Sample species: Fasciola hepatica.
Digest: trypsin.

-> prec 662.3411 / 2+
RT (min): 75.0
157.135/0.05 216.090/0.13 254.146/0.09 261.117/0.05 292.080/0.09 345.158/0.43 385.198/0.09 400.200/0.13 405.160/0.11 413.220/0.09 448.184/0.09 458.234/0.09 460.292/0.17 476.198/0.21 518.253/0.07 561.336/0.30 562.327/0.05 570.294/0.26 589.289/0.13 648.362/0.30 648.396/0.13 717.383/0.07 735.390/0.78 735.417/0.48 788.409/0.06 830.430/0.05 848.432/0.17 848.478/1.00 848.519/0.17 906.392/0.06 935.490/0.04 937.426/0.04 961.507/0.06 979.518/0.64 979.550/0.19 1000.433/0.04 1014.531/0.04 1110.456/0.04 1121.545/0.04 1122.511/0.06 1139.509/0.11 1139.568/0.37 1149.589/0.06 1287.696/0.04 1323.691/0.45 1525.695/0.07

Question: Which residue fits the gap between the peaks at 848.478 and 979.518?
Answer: The gap equals 131.040 and corresponds to methionine (M), which has a residue mass of 131.040.

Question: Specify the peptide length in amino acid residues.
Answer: Residue count: 12.

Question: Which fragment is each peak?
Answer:
| m/z | ion |
|---|---|
| 460.292 | y4 |
| 561.336 | y5 |
| 648.362 | y6 |
| 735.390 | y7 |
| 848.478 | y8 |
| 979.518 | y9 |
| 1139.568 | y10 |
| 345.158 | b3 |
| 476.198 | b4 |
| 589.289 | b5 |
| 717.383 | y7-H2O |
| 961.507 | y9-H2O |
| 1121.545 | y10-H2O |
| 1122.511 | y10-NH3 |
| 157.135 | a2 |
| 405.160 | internal LC(+57.02)M |

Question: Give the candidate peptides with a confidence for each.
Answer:
#1 ALC(+57.02)MLSSTTAIR | high